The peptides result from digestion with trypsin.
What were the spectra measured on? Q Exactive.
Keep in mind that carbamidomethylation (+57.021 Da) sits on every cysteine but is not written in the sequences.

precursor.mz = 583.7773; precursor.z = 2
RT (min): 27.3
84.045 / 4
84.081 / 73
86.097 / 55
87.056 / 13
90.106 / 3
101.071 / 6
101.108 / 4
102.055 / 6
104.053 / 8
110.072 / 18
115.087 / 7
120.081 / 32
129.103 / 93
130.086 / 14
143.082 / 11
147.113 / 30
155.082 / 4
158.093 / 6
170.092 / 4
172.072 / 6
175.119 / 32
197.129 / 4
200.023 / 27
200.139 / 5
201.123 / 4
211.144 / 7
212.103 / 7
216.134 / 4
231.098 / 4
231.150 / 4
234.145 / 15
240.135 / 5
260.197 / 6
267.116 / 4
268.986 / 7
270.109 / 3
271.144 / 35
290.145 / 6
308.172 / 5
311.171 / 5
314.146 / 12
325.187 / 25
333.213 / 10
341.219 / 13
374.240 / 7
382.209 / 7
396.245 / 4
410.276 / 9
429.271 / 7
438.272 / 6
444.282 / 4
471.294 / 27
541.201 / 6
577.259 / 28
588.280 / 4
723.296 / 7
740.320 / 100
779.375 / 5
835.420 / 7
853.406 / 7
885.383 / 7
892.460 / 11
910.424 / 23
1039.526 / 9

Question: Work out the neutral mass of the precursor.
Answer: 1165.540 Da. Working: subtract the proton mass 1.00728 from the m/z, then multiply by 2.

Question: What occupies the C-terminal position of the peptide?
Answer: R, arginine.

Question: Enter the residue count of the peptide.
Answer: 11 residues in total.

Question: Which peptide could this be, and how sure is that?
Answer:
#1 AANGIYSAEDR 99%

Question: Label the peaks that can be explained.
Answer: 84.05 imm(E-H2O) | 86.10 imm(L/I) | 87.06 imm(N) | 102.06 imm(E) | 115.09 a(2) | 143.08 b(2) | 158.09 y(1)-NH3 | 175.12 y(1) | 290.15 y(2) | 314.15 b(4) | 577.26 y(5) | 723.30 y(6)-NH3 | 740.32 y(6) | 853.41 y(7) | 910.42 y(8)

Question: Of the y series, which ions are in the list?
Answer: y1, y2, y5, y6, y7 and y8.

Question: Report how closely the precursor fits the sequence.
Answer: Taking 583.7755 as the calculated m/z, the error equals +3.2 ppm.

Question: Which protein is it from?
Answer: Flagellin (flaB, A0A0B7GSK7, Treponema phagedenis), residues 97 to 107 (not unique: other genes encoding it, 2).